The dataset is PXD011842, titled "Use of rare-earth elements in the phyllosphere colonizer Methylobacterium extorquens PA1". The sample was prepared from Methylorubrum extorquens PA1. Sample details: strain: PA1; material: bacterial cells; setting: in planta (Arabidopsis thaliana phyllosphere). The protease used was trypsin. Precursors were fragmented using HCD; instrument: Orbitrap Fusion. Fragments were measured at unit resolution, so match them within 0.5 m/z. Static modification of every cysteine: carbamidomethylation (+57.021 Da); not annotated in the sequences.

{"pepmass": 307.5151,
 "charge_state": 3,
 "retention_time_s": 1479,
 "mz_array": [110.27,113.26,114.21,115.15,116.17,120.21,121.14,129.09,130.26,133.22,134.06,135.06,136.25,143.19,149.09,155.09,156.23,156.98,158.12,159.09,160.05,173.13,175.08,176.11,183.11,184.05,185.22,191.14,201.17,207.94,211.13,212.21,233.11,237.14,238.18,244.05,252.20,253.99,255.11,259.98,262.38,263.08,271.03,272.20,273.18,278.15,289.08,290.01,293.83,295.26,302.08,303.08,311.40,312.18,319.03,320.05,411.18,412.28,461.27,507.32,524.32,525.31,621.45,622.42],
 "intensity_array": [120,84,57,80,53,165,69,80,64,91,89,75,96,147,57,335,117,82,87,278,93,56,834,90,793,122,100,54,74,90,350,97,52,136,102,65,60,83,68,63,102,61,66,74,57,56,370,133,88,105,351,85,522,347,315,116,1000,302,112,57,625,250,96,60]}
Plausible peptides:
#1 EAVPLVHR, 0.99
Modifications: none | Precursor error: -0.5 ppm | Bonds covered: 5 of 7 | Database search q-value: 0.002 | Order not fixed by the main ion series: E1-A2, V6-H7
What each peak is:
mz,ion
158.12,y1-NH3
173.13,a2
175.08,y1
183.11,b2-H2O
201.17,b2
207.94,y5+++
272.20,a3
311.40,y5++
411.18,y3
412.28,y3 13C
524.32,y4
525.31,y4 13C
621.45,y5